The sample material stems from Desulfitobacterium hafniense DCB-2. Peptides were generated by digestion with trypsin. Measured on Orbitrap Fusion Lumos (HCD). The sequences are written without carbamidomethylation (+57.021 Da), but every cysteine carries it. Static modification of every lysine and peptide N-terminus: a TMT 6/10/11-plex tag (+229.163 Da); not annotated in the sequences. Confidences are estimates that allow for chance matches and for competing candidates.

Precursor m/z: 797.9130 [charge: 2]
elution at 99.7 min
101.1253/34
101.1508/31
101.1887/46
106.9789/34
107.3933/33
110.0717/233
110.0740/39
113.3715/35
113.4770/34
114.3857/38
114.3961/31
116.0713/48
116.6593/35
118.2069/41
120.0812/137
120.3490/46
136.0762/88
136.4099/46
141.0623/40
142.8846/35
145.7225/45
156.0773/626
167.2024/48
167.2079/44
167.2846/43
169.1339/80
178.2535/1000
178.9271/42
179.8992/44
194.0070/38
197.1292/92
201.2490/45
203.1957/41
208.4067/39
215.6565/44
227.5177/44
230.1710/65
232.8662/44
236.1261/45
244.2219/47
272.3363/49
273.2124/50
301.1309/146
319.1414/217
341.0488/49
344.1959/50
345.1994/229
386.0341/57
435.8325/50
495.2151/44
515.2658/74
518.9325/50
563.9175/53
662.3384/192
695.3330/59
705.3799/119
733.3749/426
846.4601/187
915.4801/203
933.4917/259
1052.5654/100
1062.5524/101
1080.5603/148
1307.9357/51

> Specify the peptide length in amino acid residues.
12 amino acid residues.

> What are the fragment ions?
156.0773	y1+
319.1414	y2+
515.2658	y4+
345.1994	b1+
662.3384	b4+
733.3749	b5+
846.4601	b6+
933.4917	b7+
1080.5603	b8+
301.1309	y2-H2O+
915.4801	b7-H2O+
1062.5524	b8-H2O+
705.3799	a5+
1052.5654	a8+
169.1339	int PV-CO
197.1292	int PV
344.1959	int FPV
110.0717	immonium H
120.0812	immonium F
136.0762	immonium Y
230.1710	intact tag

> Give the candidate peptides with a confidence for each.
DPYGAISFPVYH
Conf.: 99%